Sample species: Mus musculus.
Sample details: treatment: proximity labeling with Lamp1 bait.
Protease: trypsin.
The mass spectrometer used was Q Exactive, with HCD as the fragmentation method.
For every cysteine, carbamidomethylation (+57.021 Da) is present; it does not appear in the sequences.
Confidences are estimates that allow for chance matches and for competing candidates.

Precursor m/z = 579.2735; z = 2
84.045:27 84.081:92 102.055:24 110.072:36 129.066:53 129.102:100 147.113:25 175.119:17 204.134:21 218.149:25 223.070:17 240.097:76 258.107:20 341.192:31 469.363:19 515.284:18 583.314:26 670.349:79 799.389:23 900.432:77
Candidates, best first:
1) EQTESIEHGK [99%]
Molecular formula: C47H76N14O20
Calculated monoisotopic mass: 1156.5360 Da
Precursor mass error: -3.1 ppm
Intensity explained: 82%
Protein match: Protein piccolo (Pclo, Q9QYX7)
Position in protein: 4755-4764
Species: Mus musculus
Annotated peaks: immonium E-H2O at 84.05, immonium K-NH3 at 84.08, a1 at 102.06, immonium H at 110.07, y1-H2O at 129.10, y1 at 147.11, y2 at 204.13, b2-H2O at 240.10, b2 at 258.11, y3 at 341.19, y5 at 583.31, y6 at 670.35, y7 at 799.39, y8 at 900.43